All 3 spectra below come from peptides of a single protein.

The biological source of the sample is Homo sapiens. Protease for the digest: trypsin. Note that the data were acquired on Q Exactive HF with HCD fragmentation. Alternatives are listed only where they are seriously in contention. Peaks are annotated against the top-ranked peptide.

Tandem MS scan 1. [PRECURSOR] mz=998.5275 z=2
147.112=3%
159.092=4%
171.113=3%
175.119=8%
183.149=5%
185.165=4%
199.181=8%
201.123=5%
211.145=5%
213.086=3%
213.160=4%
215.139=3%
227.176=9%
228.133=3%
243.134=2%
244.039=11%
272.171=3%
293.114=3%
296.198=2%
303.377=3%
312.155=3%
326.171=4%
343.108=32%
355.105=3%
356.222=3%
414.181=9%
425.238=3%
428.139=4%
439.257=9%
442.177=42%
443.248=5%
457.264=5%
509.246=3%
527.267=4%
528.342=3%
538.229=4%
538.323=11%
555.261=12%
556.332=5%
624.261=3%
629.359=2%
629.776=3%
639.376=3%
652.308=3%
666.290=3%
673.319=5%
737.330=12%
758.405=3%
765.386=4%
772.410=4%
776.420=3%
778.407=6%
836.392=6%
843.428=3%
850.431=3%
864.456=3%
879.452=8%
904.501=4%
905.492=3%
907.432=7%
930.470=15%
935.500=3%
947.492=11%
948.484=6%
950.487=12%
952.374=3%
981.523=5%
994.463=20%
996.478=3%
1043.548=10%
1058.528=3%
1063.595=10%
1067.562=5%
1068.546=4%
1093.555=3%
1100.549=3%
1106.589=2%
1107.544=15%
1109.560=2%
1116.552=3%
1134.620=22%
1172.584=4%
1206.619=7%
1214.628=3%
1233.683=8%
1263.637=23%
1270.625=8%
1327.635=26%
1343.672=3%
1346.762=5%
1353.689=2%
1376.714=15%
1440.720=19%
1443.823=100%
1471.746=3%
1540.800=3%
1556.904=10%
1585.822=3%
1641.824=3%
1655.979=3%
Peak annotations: y1 = 175.12 | y4 = 538.23 | y5 = 666.29 | y6 = 737.33 | y7 = 836.39 | y8 = 907.43 | y9 = 994.46 | y10 = 1107.54 | y11 = 1270.63 | y12 = 1327.64 | y13 = 1440.72 | b2 = 227.18 | b3 = 356.22 | b4 = 457.26 | b5 = 556.33 | y8-CH4SO = 843.43 | y9-CH4SO = 930.47 | y10-CH4SO = 1043.55 | y11-CH4SO = 1206.62 | y12-CH4SO = 1263.64 | y13-CH4SO = 1376.71 | b4-H2O = 439.26 | b5-H2O = 538.32 | a2 = 199.18 | a5 = 528.34 | int(LETV) = 443.25
Match: LLETVLGYISAVAQSM[+15.9949]ER
Conf.: 0.99

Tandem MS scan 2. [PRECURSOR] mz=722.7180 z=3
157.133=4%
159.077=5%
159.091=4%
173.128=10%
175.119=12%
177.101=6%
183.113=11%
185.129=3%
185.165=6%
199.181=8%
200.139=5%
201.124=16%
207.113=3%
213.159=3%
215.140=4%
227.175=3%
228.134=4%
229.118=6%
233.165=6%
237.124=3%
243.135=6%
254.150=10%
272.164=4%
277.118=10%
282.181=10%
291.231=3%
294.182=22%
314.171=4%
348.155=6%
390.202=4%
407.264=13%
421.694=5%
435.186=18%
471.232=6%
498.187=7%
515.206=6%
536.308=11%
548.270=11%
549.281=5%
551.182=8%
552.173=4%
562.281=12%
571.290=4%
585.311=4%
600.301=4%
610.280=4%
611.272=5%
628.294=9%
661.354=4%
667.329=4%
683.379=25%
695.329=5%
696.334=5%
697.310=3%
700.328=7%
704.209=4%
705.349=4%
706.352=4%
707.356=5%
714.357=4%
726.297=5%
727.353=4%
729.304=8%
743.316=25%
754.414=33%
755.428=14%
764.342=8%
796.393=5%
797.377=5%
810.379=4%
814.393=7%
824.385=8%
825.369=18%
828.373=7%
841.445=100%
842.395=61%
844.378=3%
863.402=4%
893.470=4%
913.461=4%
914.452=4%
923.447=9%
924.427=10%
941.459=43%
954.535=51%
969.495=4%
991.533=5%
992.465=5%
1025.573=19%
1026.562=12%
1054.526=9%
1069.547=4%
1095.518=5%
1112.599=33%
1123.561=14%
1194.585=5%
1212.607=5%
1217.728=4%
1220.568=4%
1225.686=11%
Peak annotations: y2 = 294.18 | y3 = 407.26 | y4 = 536.31 | y5 = 683.38 | y6 = 754.41 | y7 = 841.45 | y8 = 954.54 | y9 = 1025.57 | y10 = 1112.60 | y11 = 1225.69 | b5 = 515.21 | b6 = 628.29 | b7 = 743.32 | b8 = 842.40 | b9 = 941.46 | b10 = 1054.53 | b12 = 1212.61 | b5-NH3 = 498.19 | b6-H2O = 610.28 | b6-NH3 = 611.27 | b7-NH3 = 726.30 | b8-H2O = 824.39 | b8-NH3 = 825.37 | b9-H2O = 923.45 | b9-NH3 = 924.43 | b11-H2O = 1123.56 | b12-H2O = 1194.59 | a6 = 600.30 | a8 = 814.39 | a9 = 913.46 | int(AI-CO) = 157.13 | int(SA) = 159.08 | int(LS-CO) = 173.13 | int(LS-H2O) = 183.11 | int(AI) = 185.13 | int(VL-CO) = 185.17 | int(NI-CO) = 200.14 | int(LS) = 201.12 | int(VL) = 213.16 | int(EI-CO) = 215.14 | int(NI) = 228.13 | int(ID) = 229.12 | int(EI) = 243.14 | int(FE) = 277.12 | int(DVV) = 314.17 | int(AFE) = 348.16 | int(FEI) = 390.20 | int(SAFE) = 435.19
Match: LGDDNIDVVLSAISAFEIFK
Conf.: 0.99

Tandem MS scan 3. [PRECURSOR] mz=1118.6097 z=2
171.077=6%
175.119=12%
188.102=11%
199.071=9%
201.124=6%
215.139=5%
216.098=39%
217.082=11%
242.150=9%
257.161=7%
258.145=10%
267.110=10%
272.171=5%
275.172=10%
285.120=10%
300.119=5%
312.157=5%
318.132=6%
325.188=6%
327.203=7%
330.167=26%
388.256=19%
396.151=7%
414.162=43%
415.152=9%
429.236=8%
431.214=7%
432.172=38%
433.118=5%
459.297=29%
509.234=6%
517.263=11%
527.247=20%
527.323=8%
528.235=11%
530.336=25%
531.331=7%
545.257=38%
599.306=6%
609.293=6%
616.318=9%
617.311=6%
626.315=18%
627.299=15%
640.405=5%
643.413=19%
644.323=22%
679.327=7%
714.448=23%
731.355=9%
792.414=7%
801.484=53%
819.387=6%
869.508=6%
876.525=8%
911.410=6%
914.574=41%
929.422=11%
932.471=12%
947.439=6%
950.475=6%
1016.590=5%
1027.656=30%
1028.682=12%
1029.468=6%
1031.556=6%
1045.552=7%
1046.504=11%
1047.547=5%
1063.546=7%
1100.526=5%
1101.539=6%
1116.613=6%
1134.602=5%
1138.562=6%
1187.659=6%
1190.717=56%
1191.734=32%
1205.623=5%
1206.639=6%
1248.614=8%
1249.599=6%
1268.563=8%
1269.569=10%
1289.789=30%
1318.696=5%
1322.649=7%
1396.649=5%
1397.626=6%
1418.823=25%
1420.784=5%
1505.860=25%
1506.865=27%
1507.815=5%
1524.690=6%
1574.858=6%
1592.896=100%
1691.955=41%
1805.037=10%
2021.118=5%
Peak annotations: y2 = 275.17 | y3 = 388.26 | y4 = 459.30 | y5 = 530.34 | y6 = 643.41 | y7 = 714.45 | y8 = 801.48 | y9 = 914.57 | y10 = 1027.66 | y11 = 1190.72 | y12 = 1289.79 | y13 = 1418.82 | y14 = 1505.86 | y15 = 1592.90 | y16 = 1691.96 | y17 = 1805.04 | y19 = 2021.12 | b2 = 216.10 | b4 = 432.17 | b5 = 545.26 | b6 = 644.32 | b7 = 731.36 | b9 = 947.44 | b10 = 1046.50 | b12 = 1322.65 | y2-H2O = 257.16 | y2-NH3 = 258.15 | y15-H2O = 1574.86 | b2-NH3 = 199.07 | b3-H2O = 285.12 | b4-H2O = 414.16 | b4-NH3 = 415.15 | b5-H2O = 527.25 | b5-NH3 = 528.24 | b6-H2O = 626.32 | b6-NH3 = 627.30 | b9-H2O = 929.42 | b10-NH3 = 1029.47 | a2 = 188.10 | a5 = 517.26 | int(LS) = 201.12 | int(SE) = 217.08 | int(LQ) = 242.15 | int(TSE-H2O) = 300.12 | int(SEL-H2O) = 312.16 | int(TSE) = 318.13 | int(ALAA) = 327.20 | int(SEL) = 330.17 | int(SELV) = 429.24 | int(TSEL) = 431.21 | y14 iso1 = 1506.87
Match: NTSELVSSEVYLLSALAALQK
Conf.: 0.99

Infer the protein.
HEAT repeat-containing protein 1 (HEATR1, Q9H583).